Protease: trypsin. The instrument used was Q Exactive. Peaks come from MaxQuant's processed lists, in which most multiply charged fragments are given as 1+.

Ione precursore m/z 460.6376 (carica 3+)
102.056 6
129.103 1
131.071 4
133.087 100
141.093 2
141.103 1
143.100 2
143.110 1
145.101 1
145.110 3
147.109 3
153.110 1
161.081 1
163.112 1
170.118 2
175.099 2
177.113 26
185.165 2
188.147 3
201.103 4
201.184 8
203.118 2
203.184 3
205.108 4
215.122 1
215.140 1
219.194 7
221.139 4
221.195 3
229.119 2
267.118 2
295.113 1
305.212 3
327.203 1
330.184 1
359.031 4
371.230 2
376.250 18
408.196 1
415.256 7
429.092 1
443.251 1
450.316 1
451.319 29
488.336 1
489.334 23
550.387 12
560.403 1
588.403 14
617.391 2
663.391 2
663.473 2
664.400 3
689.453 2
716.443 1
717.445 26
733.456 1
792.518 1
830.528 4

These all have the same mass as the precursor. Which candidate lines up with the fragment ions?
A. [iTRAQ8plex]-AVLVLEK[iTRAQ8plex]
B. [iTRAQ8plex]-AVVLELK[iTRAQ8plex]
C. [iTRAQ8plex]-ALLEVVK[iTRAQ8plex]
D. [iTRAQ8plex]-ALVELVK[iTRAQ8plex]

Option D.

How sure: high, 99%
Labelled peaks: 102.056 (immonium E) | 305.212 (tag ion) | 376.250 (b1) | 451.319 (y1) | 489.334 (b2) | 550.387 (y2) | 560.403 (a3) | 588.403 (b3) | 663.473 (y3) | 689.453 (a4) | 717.445 (b4) | 792.518 (y4) | 830.528 (b5)